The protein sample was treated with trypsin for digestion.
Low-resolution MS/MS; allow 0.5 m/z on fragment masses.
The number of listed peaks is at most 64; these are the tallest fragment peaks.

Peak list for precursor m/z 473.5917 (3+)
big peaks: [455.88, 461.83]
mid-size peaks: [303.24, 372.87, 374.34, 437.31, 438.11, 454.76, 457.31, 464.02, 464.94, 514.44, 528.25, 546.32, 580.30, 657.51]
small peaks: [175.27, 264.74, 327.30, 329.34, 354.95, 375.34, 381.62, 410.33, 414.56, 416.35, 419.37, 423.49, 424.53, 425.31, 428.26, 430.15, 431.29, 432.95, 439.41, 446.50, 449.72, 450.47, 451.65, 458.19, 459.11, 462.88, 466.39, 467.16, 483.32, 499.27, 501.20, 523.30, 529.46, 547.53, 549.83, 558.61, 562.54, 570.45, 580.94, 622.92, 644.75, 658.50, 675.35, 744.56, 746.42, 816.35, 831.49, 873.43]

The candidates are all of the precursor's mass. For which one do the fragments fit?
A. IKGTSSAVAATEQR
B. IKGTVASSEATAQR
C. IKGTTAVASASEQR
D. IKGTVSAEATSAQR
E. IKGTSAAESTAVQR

B. Matched b and y ions by option: 9 for A, 18 for B, 8 for C, 11 for D and 7 for E.

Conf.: 0.99
Peak assignments: 464.02 -> b10-H2O++ | 437.31 -> b9++ | 546.32 -> y5 | 374.34 -> y3 | 514.44 -> b11-H2O++ | 657.51 -> b7 | 372.87 -> b8++ or y7-H2O++ | 580.30 -> y12-H2O++ | 303.24 -> y2 | 457.31 -> y4-H2O | 523.30 -> b11++ | 175.27 -> y1 | 570.45 -> b6 | 425.31 -> y8++ | 622.92 -> b13++ | 675.35 -> y6 | 744.56 -> b8 | 658.50 -> b7 M+1 | 375.34 -> y3 M+1